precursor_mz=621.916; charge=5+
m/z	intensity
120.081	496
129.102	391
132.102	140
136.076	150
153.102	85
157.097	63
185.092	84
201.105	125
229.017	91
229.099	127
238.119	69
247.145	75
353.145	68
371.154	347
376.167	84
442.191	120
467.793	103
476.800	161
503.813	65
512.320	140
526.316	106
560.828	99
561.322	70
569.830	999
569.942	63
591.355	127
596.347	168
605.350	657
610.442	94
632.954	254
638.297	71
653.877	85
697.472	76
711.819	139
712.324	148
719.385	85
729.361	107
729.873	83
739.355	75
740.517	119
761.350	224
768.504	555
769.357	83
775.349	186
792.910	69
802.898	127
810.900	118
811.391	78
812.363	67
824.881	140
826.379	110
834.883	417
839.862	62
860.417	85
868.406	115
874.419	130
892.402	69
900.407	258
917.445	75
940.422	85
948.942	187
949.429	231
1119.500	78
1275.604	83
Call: KRVIISAPSADAPMFVM[+15.9949]GVNHEKYDNSL
Certainty: 0.99
Competing matches: none
Chemical formula: C136H217N37O42S2
Explained intensity: 77%
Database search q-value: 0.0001
Neutral mass: 3104.544 Da
Stretches of unproven order: K1-I5, P8-S9, G18-V19, N20-H21, K23-S27
Peak identities: immonium F at 120.081; GV-28 internal at 129.102; y1 at 132.102; immonium Y at 136.076; GV internal at 157.097; PS internal at 185.092; PM-28 internal at 201.105; PM internal at 229.099; FV internal at 247.145; PSAD internal at 371.154; PMF internal at 376.167; PSADA internal at 442.191; b9-18^2 at 467.793; b9^2 at 476.800; b10-17^2 at 503.813; b10^2 at 512.320; b11-18^2 at 560.828; b11-17^2 at 561.322; b11^2 at 569.830; b12-18^2 at 596.347; b12^2 at 605.350; b5 at 610.442; y16^3 at 632.954; y11^2 at 638.297; b13^2 at 653.877; b6 at 697.472; y12^2 at 711.819; y12^2 iso1 at 712.324; b14^2 at 719.385; y6 at 739.355; a7 at 740.517; y13^2 at 761.350; b7 at 768.504; y14-17^2 at 826.379; y14^2 at 834.883; y7 at 868.406; y15^2 at 900.407; y16-17^2 at 940.422; y16^2 at 948.942; y9 at 1119.500; y11 at 1275.604

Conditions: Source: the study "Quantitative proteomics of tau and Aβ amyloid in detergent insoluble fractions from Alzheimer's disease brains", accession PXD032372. Sample: Homo sapiens. Conditions of this sample: material: frontal cortex; clinical group: Alzheimer's disease. enzyme=Lys-N. Instrument used: Orbitrap Eclipse. Fragmentation used: HCD.